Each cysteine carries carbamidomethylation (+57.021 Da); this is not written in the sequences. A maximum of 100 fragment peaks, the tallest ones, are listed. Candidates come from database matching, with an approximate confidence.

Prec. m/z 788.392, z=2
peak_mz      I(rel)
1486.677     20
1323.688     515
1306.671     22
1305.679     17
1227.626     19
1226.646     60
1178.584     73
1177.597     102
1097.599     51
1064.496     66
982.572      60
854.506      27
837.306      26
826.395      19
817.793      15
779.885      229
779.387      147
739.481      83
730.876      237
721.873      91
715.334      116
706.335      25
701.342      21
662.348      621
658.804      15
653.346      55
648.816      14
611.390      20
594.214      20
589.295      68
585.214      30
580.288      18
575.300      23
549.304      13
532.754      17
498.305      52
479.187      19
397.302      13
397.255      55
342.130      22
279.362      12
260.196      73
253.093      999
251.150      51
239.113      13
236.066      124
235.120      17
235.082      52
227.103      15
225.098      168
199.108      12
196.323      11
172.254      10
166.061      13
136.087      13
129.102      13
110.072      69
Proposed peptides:
#1 DHPEDQDKLTHLK: almost certain, 99%
Molecular formula: C67H106N20O24; Theoretical neutral mass: 1574.7689 Da; Cleavages seen: 12 of 12; Source protein: Dedicator of cytokinesis protein 2 (DOCK2, Q92608); Protein positions: 1558-1570; Species: Homo sapiens; Observed mass: 1574.769 Da; Residues the ladder does not order: none
Identified fragments: 110.072 immonium H, 129.102 y1-H2O, 199.108 int. PE-CO, 225.098 a2, 227.103 int. PE, 235.082 b2-H2O, 235.120 int. HP, 239.113 int. TH, 251.150 int. HL, 253.093 b2, 260.196 y2, 342.130 int. PED, 397.255 y3, 479.187 b4, 498.305 y4, 549.304 y9²⁺, 585.214 int. PEDQD, 594.214 b5, 611.390 y5, 653.346 y11-H2O²⁺, 658.804 b11²⁺, 662.348 y11²⁺, 706.335 b12-H2O²⁺, 715.334 b12²⁺, 721.873 y12-H2O²⁺, 730.876 y12²⁺, 739.481 y6, 779.387 prec-H2O²⁺, 779.885 prec-NH3²⁺, 837.306 b7, 854.506 y7, 982.572 y8, 1097.599 y9, 1226.646 y10, 1305.679 y11-H2O, 1306.671 y11-NH3, 1323.688 y11

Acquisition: Source organism: Homo sapiens. Experimental condition: material: peripheral blood mononuclear cell nuclear extract; treatment: none (nuclear proteome); extract: nuclear extract, FASP digest; method: label-free, SAX fractionation; fraction: SAX pH 8. Enzymatic digestion was performed using trypsin. Fragmentation type: HCD.